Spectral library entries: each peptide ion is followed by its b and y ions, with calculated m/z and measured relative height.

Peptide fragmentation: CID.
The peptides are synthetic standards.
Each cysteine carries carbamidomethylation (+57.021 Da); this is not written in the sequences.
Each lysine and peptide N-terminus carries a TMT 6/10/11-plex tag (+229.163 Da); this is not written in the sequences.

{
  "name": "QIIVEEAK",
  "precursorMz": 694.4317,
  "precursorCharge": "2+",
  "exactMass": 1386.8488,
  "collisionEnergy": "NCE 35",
  "mz_values": [358.229,376.276,447.313,471.313,576.355,584.397,683.465,705.398,804.466,812.508,917.551,941.551,1012.588,1030.635],
  "intensity_values": [789,270,619,799,480,819,420,480,909,470,999,529,240,759],
  "ann": ["b1","y1","y2","b2","y3","b3","b4","y4","y5","b5","y6","b6","b7","y7"]
}

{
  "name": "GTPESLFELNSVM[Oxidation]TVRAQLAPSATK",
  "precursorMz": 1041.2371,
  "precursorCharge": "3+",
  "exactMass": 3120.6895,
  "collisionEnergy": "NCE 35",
  "mz_values": [376.276,388.239,614.335,732.445,803.482,814.451,916.567,961.519,1016.575,1081.096,1090.562,1103.572,1160.114,1195.633,1203.646,1323.194,1367.736],
  "intensity_values": [400,400,200,999,400,200,200,400,400,200,400,200,200,799,200,200,400],
  "ann": ["y1","b2","b4","y5","y6","b6","y7","b7","y17++","y18++","b8","b18++","b19++","b20++","b9","b23++","y23++"]
}

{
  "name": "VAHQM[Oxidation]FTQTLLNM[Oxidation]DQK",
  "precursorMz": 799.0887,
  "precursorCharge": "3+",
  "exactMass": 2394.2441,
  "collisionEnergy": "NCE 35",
  "mz_values": [329.239,333.200,376.276,383.702,400.276,406.718,440.723,480.252,497.265,504.334,530.776,537.335,553.807,594.805,604.331,619.361,645.329,665.393,668.361,701.871,718.884,758.413,766.397,792.419,812.429,815.435,865.936,880.440,888.952,929.966,946.466,959.497,993.524,1010.495,1034.014,1060.545,1106.608,1188.603,1207.655,1335.714,1402.735,1436.762,1515.819],
  "intensity_values": [106,42,361,42,64,106,85,64,64,319,106,85,42,361,85,340,489,85,85,957,85,893,510,42,85,276,85,999,404,106,298,85,574,340,21,64,106,64,128,21,64,42,64],
  "ann": ["b1","b4++","y1","y4++","b2","b5++","y5++","b6++","y6++","y2","b7++","b3","y7++","b8++","y8++","y3","b9++","b4","y9++","b10++","y10++","b11++","y4","y11++","b5","b12++","y12++","y5","b13++","y13++","b14++","b6","y6","b15++","y15++","b7","y7","b8","y8","y9","b10","y10","b11"]
}

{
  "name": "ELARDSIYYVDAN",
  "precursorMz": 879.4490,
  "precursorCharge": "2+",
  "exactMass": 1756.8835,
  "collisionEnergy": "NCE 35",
  "mz_values": [359.213,507.793,589.324,670.856,720.390,777.904,813.422,814.462,1014.578,1177.641,1340.705,1399.685,1439.773],
  "intensity_values": [20,10,60,200,130,999,250,100,40,50,30,10,20],
  "ann": ["b1","b7++","b8++","b9++","b10++","b11++","b12++","b5","b7","b8","b9","y12","b10"]
}

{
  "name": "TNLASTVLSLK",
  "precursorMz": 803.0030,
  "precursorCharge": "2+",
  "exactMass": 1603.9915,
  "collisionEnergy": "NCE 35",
  "mz_values": [331.218,376.276,445.261,488.816,489.360,558.345,576.392,629.382,689.476,716.414,788.544,817.462,889.592,916.530,976.624,1029.614,1047.661,1116.646,1160.745,1229.730,1274.788],
  "intensity_values": [190,669,490,30,420,799,999,799,989,420,470,360,460,649,969,729,869,340,230,90,310],
  "ann": ["b1","y1","b2","y7++","y2","b3","y3","b4","y4","b5","y5","b6","y6","b7","y7","b8","y8","b9","y9","b10","y10"]
}

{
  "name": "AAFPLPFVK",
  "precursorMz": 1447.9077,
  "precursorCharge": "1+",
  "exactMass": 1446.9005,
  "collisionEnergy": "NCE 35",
  "mz_values": [475.344,519.313,616.366,622.413,719.465,729.450,826.502,832.549,929.602,973.571,1072.639,1076.671,1147.708],
  "intensity_values": [80,220,60,20,979,400,20,40,999,300,629,350,300],
  "ann": ["y2","b3","b4","y3","y4","b5","b6","y5","y6","b7","b8","y7","y8"]
}

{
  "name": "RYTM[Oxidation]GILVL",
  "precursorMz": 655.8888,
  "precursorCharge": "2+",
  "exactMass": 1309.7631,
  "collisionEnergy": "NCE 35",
  "mz_values": [231.170,344.254,386.271,427.723,484.265,540.807,549.335,590.341,797.418,854.439,967.523,1080.607,1179.676],
  "intensity_values": [30,10,10,20,240,999,20,779,10,10,100,140,20],
  "ann": ["y2","y3","b1","b5++","b6++","b7++","b2","b8++","b4","b5","b6","b7","b8"]
}

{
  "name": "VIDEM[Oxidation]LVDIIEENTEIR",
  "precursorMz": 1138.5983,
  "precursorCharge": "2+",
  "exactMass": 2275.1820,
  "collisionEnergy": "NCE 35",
  "mz_values": [329.239,417.246,442.323,502.256,518.293,557.350,558.798,616.312,632.336,665.846,686.392,722.388,761.379,795.906,833.428,860.427,890.421,917.941,946.512,974.483,1003.505,1045.580,1116.589,1160.607,1231.616,1273.691,1330.685,1386.775,1443.769,1515.818,1590.804,1644.860,1719.847,1758.903,1834.874,1859.951,1947.958,1988.994],
  "intensity_values": [43,11,86,11,21,419,75,21,172,11,129,21,172,21,75,54,172,21,118,43,999,161,784,193,269,118,150,118,118,97,64,54,172,21,107,11,64,21],
  "ann": ["b1","y3","b2","y8++","y4","b3","y9++","y10++","y5","y11++","b4","y12++","y6","y13++","b5","y14++","y7","y15++","b6","y16++","y8","b7","y9","b8","y10","b9","y11","b10","y12","b11","y13","b12","y14","b13","y15","b14","y16","b15"]
}

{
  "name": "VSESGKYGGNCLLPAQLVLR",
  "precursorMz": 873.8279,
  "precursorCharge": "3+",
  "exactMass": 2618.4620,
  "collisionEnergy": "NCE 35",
  "mz_values": [329.239,387.271,398.756,416.271,500.355,523.816,545.313,591.855,605.348,628.414,632.345,633.858,648.876,662.369,689.367,699.451,705.898,719.391,787.430,796.504,799.406,855.948,909.588,912.490,961.016,966.059,994.569,996.535,1022.672,1038.085,1046.625,1060.564,1102.607,1117.106,1146.123,1166.640,1182.703,1209.688,1223.182,1296.746,1323.731,1353.767,1410.789,1437.774,1573.852,1823.973],
  "intensity_values": [80,20,20,50,30,80,110,70,160,30,50,100,10,100,30,30,30,130,30,769,390,410,190,999,20,20,80,80,100,320,40,190,90,110,629,140,80,20,140,40,10,50,110,10,60,40],
  "ann": ["b1","y3","y7++","b2","y4","b6++","b3","y10++","b7++","y5","b4","b8++","y11++","b9++","b5","y6","y13++","b10++","y14++","y7","b11++","b12++","y8","b13++","b14++","y15++","y16++","b15++","y9","y17++","b6","b16++","y18++","b17++","y19++","b18++","y10","b7","b19++","y11","b9","y12","y13","b10","y14","b13"]
}

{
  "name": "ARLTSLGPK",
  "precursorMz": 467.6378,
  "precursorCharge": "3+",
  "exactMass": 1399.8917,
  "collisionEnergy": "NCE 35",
  "mz_values": [188.642,229.158,237.168,265.679,285.700,301.207,322.221,336.224,365.737,376.276,379.740,416.260,436.282,457.308,472.803,473.328,513.319,530.350,550.853,570.393,643.434,671.440,730.466,758.472,831.514,871.556,928.578,944.598],
  "intensity_values": [20,160,390,120,20,50,60,70,210,709,210,40,230,40,40,539,120,999,30,50,200,20,90,50,50,70,100,30],
  "ann": ["y1++","b2++","y2++","y3++","b3++","b1","y4++","b4++","y5++","y1","b5++","y6++","b6++","b2","y7++","y2","b8++","y3","y8++","b3","y4","b4","y5","b5","y6","b6","b7","y7"]
}

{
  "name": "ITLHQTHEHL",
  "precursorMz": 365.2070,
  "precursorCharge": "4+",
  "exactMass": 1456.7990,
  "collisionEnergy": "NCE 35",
  "mz_values": [132.102,268.135,269.161,301.147,318.659,338.842,343.254,347.726,354.208,372.525,382.688,397.222,398.203,411.755,442.909,444.302,451.217,462.279,507.759,530.809,557.386,558.283,595.330,636.310,694.445,764.369],
  "intensity_values": [70,20,20,220,10,60,80,60,200,10,30,20,60,50,999,240,330,30,80,30,110,50,210,10,10,10],
  "ann": ["y1","y4++","y2","y7+++","y5++","y8+++","b1","b4++","b7+++","y9+++","y6++","b8+++","y3","b5++","b9+++","b2","y7++","b6++","y8++","b7++","b3","y9++","b8++","y5","b4","y6"]
}

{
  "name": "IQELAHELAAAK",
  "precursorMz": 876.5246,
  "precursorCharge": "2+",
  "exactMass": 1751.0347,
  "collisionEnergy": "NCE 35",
  "mz_values": [343.254,376.276,447.313,461.271,471.313,518.350,520.309,525.793,582.335,589.387,600.355,617.853,641.372,653.372,688.890,702.471,705.401,713.440,784.477,831.514,921.536,968.573,1039.610,1050.578,1152.694,1163.662,1234.699,1281.736,1305.736,1376.774,1409.795],
  "intensity_values": [250,460,410,30,240,460,30,130,80,559,799,80,10,80,20,679,60,789,999,569,400,879,559,569,370,360,330,140,300,230,180],
  "ann": ["b1","y1","y2","b6++","b2","y3","y8++","b7++","b8++","y4","b3","b9++","y10++","b10++","b11++","y5","y11++","b4","b5","y6","b6","y7","y8","b7","y9","b8","b9","y10","b10","b11","y11"]
}

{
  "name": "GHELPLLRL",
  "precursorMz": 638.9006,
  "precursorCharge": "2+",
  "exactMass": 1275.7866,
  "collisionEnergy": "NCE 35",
  "mz_values": [287.192,288.203,333.692,382.219,401.287,424.251,438.761,495.808,514.371,553.293,573.353,611.424,666.377,724.508,763.430,853.551,876.514,989.598,990.609],
  "intensity_values": [120,60,160,210,50,420,340,140,20,999,779,589,919,969,30,240,210,160,280],
  "ann": ["b1","y2","b4++","b5++","y3","b2","b6++","y8++","y4","b3","b8++","y5","b4","y6","b5","y7","b6","b7","y8"]
}